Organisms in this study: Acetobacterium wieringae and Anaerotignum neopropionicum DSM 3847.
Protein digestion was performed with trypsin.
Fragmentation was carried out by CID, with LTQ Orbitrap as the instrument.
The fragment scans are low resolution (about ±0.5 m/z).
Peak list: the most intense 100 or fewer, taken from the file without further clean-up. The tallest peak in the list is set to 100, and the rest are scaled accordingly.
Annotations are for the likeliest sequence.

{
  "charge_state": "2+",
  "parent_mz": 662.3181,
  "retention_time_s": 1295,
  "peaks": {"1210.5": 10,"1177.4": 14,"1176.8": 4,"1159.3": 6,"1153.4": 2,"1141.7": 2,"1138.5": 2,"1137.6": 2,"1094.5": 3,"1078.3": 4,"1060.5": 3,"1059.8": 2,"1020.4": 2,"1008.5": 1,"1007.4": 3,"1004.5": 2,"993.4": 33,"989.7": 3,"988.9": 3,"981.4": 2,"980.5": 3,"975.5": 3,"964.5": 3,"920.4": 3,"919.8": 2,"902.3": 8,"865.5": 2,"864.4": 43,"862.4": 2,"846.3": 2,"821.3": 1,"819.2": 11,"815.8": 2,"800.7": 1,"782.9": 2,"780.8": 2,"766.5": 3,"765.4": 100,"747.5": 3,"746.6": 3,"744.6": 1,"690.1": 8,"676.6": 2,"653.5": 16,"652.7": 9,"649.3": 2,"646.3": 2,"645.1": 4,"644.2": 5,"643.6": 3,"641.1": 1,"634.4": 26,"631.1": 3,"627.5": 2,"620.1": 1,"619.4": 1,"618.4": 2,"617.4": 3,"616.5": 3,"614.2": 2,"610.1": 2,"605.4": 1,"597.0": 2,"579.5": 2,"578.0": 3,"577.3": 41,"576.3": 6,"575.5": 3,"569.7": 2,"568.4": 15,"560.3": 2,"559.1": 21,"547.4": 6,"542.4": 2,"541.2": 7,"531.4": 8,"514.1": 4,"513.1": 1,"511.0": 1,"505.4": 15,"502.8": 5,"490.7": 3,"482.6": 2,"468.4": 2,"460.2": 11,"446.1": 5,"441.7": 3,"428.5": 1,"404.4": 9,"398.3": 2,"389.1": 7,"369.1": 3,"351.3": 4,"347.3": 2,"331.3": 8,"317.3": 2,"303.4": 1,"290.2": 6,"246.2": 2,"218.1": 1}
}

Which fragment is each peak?
mz,ion
246.2,y2
317.3,y3
331.3,b3
404.4,y4
460.2,b4
505.4,y5
541.2,b5-H2O
542.4,b5-H2O isotope
559.1,b5
560.3,b5 isotope
568.4,y10-H2O++
577.3,y10++
634.4,y6
653.5,precursor-H2O++
690.1,b6
765.4,y7
766.5,y7 isotope
819.2,b7
864.4,y8
865.5,y8 isotope
902.3,b8-H2O
920.4,b8
975.5,y9-H2O
993.4,y9
1007.4,b9
1008.5,b9 isotope
1060.5,b10-H2O
1177.4,b11
1210.5,y11

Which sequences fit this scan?
LGC[Carbamidomethyl]EVMETSAVK - 0.99

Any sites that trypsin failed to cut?
Zero.

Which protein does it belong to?
Ferrous iron transport protein B (feoB, A0ABY6HAG4, Acetobacterium wieringae), residues 135 to 146 (shared; other genes: 1).

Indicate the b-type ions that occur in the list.
b3, b4, b5, b6, b7, b8, b9 and b11.

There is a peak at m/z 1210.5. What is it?
Peak m/z 1210.5 -> y11: the last 11 residues (GCEVMETSAVK), charge 1+.